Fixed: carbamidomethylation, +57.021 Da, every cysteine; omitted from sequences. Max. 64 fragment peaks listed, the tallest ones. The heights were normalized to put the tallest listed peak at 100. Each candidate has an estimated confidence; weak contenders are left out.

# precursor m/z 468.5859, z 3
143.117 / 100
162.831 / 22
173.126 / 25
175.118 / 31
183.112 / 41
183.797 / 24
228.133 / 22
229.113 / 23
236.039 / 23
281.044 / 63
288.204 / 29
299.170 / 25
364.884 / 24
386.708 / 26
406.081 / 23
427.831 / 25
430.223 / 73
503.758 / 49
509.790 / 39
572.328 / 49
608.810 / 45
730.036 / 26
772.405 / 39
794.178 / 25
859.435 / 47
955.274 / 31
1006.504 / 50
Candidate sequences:
1) AVQVFSAEHFLR	99%
Monoisotopic mass: 1402.7357 Da
Share of listed intensity explained: 59%
Bonds covered: 7 of 11
Precursor neutral mass: 1402.736 Da
Order not shown by the fragments: A1-Q3, A7-E8, H9-F10
Marked peaks: 175.118 (y1), 288.204 (y2), 572.328 (y4), 772.405 (y6), 386.708 (y6++), 859.435 (y7), 430.223 (y7++), 1006.504 (y8), 503.758 (y8++), 299.170 (b3), 608.810 (y10-NH3++), 143.117 (a2), 228.133 (internal-VQ)

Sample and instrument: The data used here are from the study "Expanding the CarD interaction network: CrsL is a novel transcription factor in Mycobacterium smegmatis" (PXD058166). The biological source of the sample is Mycolicibacterium smegmatis. Sample conditions: material: cells; genotype: wild type (untagged); time: stationary phase (24 h); medium: Middlebrook 7H9 with 0.2% glycerol and 0.05% Tween 80; extract: anti-FLAG immunoprecipitation eluate. The sample was digested using trypsin. The peptide ions were fragmented by HCD; the mass spectrometer was Orbitrap Fusion Lumos.